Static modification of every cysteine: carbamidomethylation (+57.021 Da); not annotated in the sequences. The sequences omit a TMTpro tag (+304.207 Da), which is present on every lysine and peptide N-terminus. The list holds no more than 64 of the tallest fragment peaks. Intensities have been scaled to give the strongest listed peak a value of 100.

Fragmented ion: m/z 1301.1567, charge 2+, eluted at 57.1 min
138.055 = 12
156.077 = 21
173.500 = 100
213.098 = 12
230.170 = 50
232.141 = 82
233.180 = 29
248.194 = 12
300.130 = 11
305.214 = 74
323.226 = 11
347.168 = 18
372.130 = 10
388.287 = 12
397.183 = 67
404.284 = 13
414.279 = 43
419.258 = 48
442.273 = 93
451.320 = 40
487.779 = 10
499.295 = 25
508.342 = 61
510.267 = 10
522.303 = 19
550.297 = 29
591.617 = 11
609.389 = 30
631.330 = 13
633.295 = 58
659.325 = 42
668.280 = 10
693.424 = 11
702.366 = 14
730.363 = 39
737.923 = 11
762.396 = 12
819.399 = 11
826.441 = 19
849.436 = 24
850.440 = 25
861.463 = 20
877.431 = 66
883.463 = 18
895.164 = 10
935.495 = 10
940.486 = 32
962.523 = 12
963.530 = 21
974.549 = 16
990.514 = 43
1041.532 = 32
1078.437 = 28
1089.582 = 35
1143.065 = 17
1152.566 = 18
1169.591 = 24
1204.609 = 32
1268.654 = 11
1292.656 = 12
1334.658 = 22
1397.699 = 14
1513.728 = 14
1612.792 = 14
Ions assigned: 305.21 is cleaved tag | 414.28 is a1 | 442.27 is b1 | 451.32 is y1 | 499.30 is b2 | 508.34 is y2 | 609.39 is y3 | 631.33 is a3 | 659.33 is b3 | 702.37 is a4 | 730.36 is b4 | 826.44 is y5 | 849.44 is a5 | 850.44 is a5 isotope | 877.43 is b5 | 883.46 is y6 | 940.49 is y7 | 962.52 is a6 | 990.51 is b6 | 1041.53 is y8 | 1089.58 is b7 | 1152.57 is y9-NH3 | 1169.59 is y9 | 1204.61 is b8 | 1268.65 is y10 | 1397.70 is y11
Best match: HGCAFLVDEVQTGGGCTGK
Est. probability: 0.99
Modifications: only the fixed ones
Chemical formula: C98[13C]14H179N27[15N]4O35S2
Theoretical neutral mass: 2600.2972 Da
Share of listed intensity explained: 50%
Bonds covered: 17 of 18
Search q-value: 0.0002
Neutral mass: 2600.299 Da
Order not fixed by the main ion series: G15-C16

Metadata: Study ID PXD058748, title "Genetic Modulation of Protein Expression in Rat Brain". The sample was sourced from Rattus norvegicus. The sample: material: whole brain. Proteins were proteolysed with trypsin. The mass spectrometer used was Orbitrap Fusion, with HCD as the fragmentation method.